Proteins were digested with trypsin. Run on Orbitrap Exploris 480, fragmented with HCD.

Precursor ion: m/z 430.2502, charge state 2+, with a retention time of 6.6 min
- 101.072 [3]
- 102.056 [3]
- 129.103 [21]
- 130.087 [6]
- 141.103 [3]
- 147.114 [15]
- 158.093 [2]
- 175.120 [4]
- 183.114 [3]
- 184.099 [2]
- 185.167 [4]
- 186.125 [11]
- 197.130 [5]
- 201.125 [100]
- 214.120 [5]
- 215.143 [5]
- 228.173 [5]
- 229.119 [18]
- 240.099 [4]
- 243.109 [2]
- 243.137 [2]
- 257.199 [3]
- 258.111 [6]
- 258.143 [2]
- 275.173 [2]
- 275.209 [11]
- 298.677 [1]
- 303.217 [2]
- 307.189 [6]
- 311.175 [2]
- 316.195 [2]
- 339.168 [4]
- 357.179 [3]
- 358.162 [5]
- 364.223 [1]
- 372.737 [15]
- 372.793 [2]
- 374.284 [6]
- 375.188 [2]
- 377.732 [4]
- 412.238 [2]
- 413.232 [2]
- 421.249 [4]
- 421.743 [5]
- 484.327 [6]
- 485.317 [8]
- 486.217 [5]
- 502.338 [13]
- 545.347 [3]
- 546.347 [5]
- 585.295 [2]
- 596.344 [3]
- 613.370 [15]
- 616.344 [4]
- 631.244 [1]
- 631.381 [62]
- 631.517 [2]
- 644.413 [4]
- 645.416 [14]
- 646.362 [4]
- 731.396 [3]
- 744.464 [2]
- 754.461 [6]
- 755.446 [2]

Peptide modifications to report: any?
No, there is none to report.

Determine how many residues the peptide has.
7 residues in total.

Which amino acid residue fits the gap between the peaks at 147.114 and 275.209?
gap=128.095; residue=lysine (K); residue mass=128.095

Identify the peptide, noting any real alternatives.
DLEQVKK (99%)

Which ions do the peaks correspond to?
y1 +K = 147.114, y2 +K = 275.209, y4 +QV = 502.338, y5 +E = 631.381, y5++ = 316.195, y6 +L = 744.464, y6++ = 372.737, b2 +DL = 229.119, b3 +E = 358.162, b4 +Q = 486.217, b5 +V = 585.295, y1-H2O = 129.103, y1-NH3 = 130.087, y2-H2O = 257.199, y4-H2O = 484.327, y5-H2O = 613.370, y5-H2O++ = 307.189, y6-NH3++ = 364.223, a2 = 201.125, p-H2O++ = 421.249, internal VK = 228.173, internal EQ-H2O = 240.099, internal LE = 243.137, internal EQ = 258.111, internal EQV-H2O = 339.168, internal EQV = 357.179, Imm-Q = 101.072, Imm-E = 102.056

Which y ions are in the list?
y1, y2, y4, y5 and y6.

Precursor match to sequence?
Error in ppm: +5.5 (calculated m/z 430.2478).

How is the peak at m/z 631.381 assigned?
The signal at m/z 631.381 corresponds to y5, namely the last 5 residues (EQVKK), charge 1+.

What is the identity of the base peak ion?
m/z 201.125 is assigned as a2, that is, the first 2 residues (DL), charge 1+, minus CO.